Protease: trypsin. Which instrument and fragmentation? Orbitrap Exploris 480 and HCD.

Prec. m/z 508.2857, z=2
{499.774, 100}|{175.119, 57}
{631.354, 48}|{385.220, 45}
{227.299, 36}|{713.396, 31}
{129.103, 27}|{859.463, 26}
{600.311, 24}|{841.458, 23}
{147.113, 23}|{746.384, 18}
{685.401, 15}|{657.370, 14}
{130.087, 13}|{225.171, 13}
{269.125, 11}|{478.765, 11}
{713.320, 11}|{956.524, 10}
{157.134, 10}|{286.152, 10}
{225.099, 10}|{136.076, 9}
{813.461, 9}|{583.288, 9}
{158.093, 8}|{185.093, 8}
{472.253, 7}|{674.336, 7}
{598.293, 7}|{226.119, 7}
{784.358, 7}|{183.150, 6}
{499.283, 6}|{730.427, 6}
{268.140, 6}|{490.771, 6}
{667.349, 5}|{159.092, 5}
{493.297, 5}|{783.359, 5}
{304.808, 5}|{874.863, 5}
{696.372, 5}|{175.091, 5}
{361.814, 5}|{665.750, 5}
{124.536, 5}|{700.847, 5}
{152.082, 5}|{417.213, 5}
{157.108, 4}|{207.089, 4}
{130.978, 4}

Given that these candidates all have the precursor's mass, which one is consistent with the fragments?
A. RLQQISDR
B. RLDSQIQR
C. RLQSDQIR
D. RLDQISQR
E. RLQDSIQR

B fits best.

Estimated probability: 0.99
Assignments:
mz,ion
157.11,y1-H2O
158.09,y1-NH3
175.12,y1
286.15,y2-NH3
385.22,b3
472.25,b4
499.28,precursor-H2O++
499.77,precursor-NH3++
583.29,b5-NH3
600.31,b5
631.35,y5
685.40,a6
696.37,b6-NH3
713.40,b6
746.38,y6
813.46,a7
841.46,b7
859.46,y7